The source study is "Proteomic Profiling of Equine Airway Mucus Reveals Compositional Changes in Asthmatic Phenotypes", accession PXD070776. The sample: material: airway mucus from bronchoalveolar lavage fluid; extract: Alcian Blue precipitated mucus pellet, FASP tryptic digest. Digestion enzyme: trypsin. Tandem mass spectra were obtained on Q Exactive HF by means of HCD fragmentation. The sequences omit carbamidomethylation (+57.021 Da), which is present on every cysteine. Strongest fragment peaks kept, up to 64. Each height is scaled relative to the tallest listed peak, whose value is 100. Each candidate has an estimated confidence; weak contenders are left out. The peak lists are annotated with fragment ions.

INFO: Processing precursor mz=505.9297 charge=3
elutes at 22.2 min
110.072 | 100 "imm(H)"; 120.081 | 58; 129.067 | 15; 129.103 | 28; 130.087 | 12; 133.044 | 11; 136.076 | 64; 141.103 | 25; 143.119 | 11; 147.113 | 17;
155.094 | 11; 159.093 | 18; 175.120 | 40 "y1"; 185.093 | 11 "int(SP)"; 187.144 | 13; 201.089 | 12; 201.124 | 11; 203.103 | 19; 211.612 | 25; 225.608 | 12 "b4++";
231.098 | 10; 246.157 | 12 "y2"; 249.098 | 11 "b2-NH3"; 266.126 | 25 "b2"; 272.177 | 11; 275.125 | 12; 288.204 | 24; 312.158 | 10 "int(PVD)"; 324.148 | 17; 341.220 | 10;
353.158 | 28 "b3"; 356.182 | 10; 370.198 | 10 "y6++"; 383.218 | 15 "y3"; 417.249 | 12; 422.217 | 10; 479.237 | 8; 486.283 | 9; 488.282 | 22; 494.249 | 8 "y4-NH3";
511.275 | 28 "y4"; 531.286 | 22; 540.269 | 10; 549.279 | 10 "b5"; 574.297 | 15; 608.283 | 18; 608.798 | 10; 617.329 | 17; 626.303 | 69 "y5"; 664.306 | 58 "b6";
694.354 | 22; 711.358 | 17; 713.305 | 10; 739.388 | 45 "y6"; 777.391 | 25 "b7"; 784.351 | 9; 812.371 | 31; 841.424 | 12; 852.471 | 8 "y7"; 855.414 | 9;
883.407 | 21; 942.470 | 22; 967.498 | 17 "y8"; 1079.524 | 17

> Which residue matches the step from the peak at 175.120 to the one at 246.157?
The interval measures 71.037 and matches alanine (A), residue mass 71.037.

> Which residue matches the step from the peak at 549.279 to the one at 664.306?
The spacing comes out at 115.027. That corresponds to aspartate (D), residue mass 115.027.

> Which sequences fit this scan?
HQSPVDILDQHAR [firm]

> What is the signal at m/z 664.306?
The ion at m/z 664.306 is b6, corresponding to the first 6 residues (HQSPVD), charge 1+.